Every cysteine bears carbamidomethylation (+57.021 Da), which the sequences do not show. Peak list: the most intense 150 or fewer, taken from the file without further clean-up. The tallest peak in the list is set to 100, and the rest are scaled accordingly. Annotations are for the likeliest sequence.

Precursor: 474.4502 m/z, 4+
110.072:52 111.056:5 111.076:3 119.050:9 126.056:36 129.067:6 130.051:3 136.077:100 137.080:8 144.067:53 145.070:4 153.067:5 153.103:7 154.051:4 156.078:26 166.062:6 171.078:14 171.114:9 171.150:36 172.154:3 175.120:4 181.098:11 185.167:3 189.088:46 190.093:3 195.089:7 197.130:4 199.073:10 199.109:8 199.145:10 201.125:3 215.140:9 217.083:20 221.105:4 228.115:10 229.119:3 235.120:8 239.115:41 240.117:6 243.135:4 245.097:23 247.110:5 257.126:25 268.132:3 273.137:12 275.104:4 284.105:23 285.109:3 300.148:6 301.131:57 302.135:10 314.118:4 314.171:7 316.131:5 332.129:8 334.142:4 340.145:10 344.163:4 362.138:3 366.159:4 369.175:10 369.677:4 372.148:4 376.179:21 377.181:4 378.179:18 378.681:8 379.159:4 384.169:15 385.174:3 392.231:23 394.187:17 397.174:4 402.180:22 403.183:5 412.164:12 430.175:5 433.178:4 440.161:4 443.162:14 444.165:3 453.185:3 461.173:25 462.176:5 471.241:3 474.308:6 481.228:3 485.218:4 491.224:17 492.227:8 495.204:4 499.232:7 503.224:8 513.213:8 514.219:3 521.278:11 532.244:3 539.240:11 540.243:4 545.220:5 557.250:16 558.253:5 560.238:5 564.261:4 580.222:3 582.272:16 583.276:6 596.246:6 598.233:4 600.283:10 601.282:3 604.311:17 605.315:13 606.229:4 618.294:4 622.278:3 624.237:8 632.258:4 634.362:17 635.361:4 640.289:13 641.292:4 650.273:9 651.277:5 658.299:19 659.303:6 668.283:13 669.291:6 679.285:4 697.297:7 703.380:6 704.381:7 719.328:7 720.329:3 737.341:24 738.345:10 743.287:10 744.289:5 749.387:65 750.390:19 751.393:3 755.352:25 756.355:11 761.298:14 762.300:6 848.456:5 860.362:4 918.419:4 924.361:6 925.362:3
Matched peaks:
y1 156.078
y2 257.126
y2^2+ 129.067
y3 394.187
y4 557.250
y5 658.299
y6 755.352
y6^2+ 378.179
y7 918.419
y13^3+ 560.238
b2 217.083
b6 761.298
y2-H2O 239.115
y3-H2O 376.179
y4-H2O 539.240
y5-H2O 640.289
y6-H2O 737.341
y6-H2O^2+ 369.175
y10-H2O^2+ 632.258
b2-H2O 199.073
b3-H2O 362.138
b5-H2O 596.246
b6-CH4SO 697.297
b6-H2O 743.287
b6-H2O^2+ 372.148
a2 189.088
internal PM[+15.9949]S-H2O 314.118
internal PM[+15.9949]S 332.129
internal TYH-H2O 384.169
internal TYH 402.180
internal PM[+15.9949]SE 461.173
internal TYHP 499.232
internal YHPM[+15.9949] 545.220
internal PTYHT 600.283
internal PM[+15.9949]SEY 624.237
immonium H 110.072
immonium Y 136.077
immonium H isotope 111.076
immonium Y isotope 137.080
a2 isotope 190.093
y2-H2O isotope 240.117
y6-H2O^2+ isotope 369.677
y3-H2O isotope 377.181
y6^2+ isotope 378.681
internal TYH-H2O isotope 385.174
internal TYH isotope 403.183
internal PM[+15.9949]SE isotope 462.176
y4-H2O isotope 540.243
y4 isotope 558.253
internal PTYHT isotope 601.282
y5-H2O isotope 641.292
y5 isotope 659.303
y6-H2O isotope 738.345
b6-H2O isotope 744.289
y6 isotope 756.355
b6 isotope 762.300
Sequence: DTYHPM[+15.9949]SEYPTYHTH
How sure: 99%
Mods: oxidation on M6 | Elemental formula: C84H111N21O28S | Calculated monoisotopic mass: 1893.7628 Da | Matched intensity: 46% | Cleavages seen: 9 of 14 | Protein: Mucin-1 (MUC1, P15941) | Location: 1201-1215 | Species: Homo sapiens | Neutral mass: 1893.772 Da

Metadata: Sample origin: Homo sapiens. MS2 fragmentation method: HCD.